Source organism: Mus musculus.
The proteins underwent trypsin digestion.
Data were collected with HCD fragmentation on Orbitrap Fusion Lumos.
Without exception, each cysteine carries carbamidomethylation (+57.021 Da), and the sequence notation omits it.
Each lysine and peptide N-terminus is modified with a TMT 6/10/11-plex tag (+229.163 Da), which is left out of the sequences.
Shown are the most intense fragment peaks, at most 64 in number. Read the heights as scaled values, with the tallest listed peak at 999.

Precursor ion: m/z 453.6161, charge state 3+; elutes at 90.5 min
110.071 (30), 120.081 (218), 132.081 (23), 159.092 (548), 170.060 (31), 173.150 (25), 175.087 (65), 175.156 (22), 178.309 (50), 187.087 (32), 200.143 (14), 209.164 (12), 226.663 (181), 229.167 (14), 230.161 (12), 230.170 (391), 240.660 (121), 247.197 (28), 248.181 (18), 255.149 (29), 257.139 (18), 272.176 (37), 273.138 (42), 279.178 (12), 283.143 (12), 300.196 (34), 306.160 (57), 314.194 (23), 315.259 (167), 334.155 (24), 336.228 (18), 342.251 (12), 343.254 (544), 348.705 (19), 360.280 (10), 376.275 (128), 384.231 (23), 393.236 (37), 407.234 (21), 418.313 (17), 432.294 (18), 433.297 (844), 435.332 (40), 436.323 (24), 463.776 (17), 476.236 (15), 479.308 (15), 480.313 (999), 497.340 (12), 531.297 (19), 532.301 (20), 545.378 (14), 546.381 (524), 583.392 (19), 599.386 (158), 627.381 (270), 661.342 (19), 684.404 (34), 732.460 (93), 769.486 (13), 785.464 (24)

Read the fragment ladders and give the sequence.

With m/z 453.6161 and charge 3+, the precursor has a neutral mass of 1357.826 Da.

y-ion ladder, read starting at the C-terminus, from H2O plus a proton (19.018):
y1 376.275: +357.257 = K(+229.16)
y2 433.297: +57.022 = G
y3 546.381: +113.084 = L/I
y4 732.460: +186.079 = W
How far from the last y ion to MH+? 626.37 = residues left unassigned

The b ladder begins at 1.007 (a proton) and is read from the N-terminus:
b1 343.254: +342.247 = L/I with the terminal +229.16
b2 480.313: +137.059 = H
b3 627.381: +147.068 = F

The peptide that matches is LHFWLGK, with a calculated mass of 1357.828 Da. The ladders do not distinguish L from I.

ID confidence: 99%
Peaks accounted for: 110.071 is imm(H), 120.081 is imm(F), 159.092 is imm(W), 230.170 is whole tag, 240.660 is b2(2+), 306.160 is internal FW-CO, 314.194 is b3(2+), 315.259 is a1, 334.155 is internal FW, 343.254 is b1, 376.275 is y1, 407.234 is b4(2+), 433.297 is y2, 463.776 is b5(2+), 480.313 is b2, 546.381 is y3, 599.386 is a3, 627.381 is b3, 732.460 is y4